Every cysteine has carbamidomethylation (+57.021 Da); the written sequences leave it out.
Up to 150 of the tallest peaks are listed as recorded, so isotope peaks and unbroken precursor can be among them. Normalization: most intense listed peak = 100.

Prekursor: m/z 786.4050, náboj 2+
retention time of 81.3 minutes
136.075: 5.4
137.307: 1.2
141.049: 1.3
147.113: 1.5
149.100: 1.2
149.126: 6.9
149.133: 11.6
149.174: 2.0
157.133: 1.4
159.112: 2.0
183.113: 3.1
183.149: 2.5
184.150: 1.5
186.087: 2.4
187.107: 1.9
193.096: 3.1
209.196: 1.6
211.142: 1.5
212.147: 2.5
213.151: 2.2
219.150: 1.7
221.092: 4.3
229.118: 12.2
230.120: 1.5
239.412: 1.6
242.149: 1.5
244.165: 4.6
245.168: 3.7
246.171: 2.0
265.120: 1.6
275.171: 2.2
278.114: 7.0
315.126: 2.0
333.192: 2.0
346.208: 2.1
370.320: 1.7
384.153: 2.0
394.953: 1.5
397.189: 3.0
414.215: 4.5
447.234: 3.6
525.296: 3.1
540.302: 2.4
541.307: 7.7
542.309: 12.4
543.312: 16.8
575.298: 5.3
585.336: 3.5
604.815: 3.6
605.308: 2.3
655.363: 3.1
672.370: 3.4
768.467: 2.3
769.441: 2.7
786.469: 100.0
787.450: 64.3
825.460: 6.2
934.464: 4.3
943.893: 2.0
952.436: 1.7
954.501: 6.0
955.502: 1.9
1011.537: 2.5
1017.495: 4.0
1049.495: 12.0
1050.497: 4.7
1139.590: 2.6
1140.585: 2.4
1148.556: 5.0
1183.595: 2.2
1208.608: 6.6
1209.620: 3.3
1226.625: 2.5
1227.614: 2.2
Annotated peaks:
| m/z | ion |
|---|---|
| 414.215 | b3 +LYH |
| 655.363 | b5 +IQ |
| 825.460 | b7 +GI |
| 954.501 | b8 +E |
| 1011.537 | b9 +G |
| 1139.590 | b10 +Q |
| 1226.625 | b11 +S |
| 229.118 | y2-H2O |
| 1208.608 | b11-H2O |
| 604.815 | b11-H2O++ |
| 605.308 | b11-NH3++ |
| 136.075 | imm. Y |
| 230.120 | y2-H2O isotope |
| 955.502 | b8 isotope |
| 1140.585 | b10 isotope |
| 1209.620 | b11-H2O isotope |
Proposed peptides:
#1 LYHIQGIEGQSVEV 99%
Bond coverage: 7 of 13
Protein match: Alpha-mannosidase 2 (MAN2A1, Q16706)
Organism: Homo sapiens
Precursor neutral mass: 1570.795 Da
Residues the ladder does not order: L1-H3, I4-Q5, G6-I7, V12-V14

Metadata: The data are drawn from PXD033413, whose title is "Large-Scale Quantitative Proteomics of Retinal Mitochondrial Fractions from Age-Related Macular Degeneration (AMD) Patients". This sample is of Homo sapiens origin. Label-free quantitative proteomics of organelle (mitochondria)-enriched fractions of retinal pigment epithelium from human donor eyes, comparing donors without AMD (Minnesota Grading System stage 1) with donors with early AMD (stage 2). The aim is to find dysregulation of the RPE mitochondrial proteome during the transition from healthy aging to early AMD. The sample: material: retinal pigment epithelium, organelle-enriched fraction; clinical group: early AMD (Minnesota Grading System stage 2). The proteins were cleaved with trypsin. These spectra were measured on Orbitrap Fusion Lumos.